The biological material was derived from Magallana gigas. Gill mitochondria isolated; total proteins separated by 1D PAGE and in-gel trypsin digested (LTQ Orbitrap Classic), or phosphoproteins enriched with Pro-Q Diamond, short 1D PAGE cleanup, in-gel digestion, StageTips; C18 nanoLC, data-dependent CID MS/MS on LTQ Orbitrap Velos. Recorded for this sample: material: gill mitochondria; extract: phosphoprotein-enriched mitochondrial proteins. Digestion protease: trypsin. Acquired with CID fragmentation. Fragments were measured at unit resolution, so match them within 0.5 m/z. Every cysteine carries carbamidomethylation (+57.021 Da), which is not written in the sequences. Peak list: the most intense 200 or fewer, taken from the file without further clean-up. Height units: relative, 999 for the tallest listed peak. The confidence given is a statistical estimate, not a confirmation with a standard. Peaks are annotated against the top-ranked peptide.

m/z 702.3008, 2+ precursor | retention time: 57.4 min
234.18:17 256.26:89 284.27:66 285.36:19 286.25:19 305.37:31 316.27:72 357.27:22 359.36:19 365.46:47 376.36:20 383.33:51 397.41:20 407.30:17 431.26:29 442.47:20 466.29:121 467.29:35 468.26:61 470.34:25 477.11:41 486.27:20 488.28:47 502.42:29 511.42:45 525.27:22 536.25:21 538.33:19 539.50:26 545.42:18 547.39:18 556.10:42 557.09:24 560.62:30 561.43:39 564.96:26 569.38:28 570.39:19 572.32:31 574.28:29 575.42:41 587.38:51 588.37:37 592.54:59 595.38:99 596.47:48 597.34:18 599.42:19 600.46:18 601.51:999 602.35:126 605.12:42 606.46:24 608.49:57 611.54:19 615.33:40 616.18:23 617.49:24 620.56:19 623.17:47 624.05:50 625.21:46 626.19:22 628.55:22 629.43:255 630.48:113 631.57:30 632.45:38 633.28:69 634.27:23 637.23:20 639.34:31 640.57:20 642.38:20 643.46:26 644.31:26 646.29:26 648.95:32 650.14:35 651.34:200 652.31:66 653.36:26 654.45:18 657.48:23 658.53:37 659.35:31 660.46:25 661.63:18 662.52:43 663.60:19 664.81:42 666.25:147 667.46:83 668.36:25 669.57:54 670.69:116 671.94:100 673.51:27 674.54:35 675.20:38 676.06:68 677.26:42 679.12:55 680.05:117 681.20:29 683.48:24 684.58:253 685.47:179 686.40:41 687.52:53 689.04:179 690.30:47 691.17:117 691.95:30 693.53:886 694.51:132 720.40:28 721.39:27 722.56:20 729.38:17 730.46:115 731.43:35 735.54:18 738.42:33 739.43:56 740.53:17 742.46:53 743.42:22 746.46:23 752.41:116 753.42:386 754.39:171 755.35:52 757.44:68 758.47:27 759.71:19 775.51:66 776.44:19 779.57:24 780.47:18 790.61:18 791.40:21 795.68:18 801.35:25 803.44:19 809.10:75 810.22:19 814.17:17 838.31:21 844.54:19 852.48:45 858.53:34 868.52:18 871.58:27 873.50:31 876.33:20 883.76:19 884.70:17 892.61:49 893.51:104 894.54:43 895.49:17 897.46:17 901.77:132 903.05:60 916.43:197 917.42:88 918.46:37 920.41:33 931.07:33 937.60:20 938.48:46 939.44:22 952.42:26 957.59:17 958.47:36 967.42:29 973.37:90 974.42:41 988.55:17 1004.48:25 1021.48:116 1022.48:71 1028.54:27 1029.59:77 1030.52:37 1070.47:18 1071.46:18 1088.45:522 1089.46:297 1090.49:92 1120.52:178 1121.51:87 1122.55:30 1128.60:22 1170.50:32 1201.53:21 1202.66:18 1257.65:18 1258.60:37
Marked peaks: b3 (316.27); b4 (431.26); y4 (466.29); y4 isotope (467.29); b5 (488.28); y5 (595.38); y5 isotope (596.47); y11++ (601.51); b6-H2O (633.28); b6 (651.34); b6 isotope (652.31); y6 (666.25); parent-H2O++ (693.53); b7 (738.42); y7 (753.42); y7 isotope (754.39); b8-H2O (791.40); y8 (916.43); y8 isotope (917.42); b9-H2O (920.41); b9 (938.48); b9 isotope (939.44); y9 (973.37); y9 isotope (974.42); b10-H2O (1021.48); y10 (1088.45); y10 isotope (1089.46); b11 (1170.50); y11 (1201.53); y11 isotope (1202.66)
Proposed peptide: SDLN(+0.98)GYSAETMSK
Assignment confidence: firm, 98%
Mods: deamidation on N4; Error: -3.7 ppm; Cleavages seen: 9 of 12; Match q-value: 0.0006; Taxon: Magallana gigas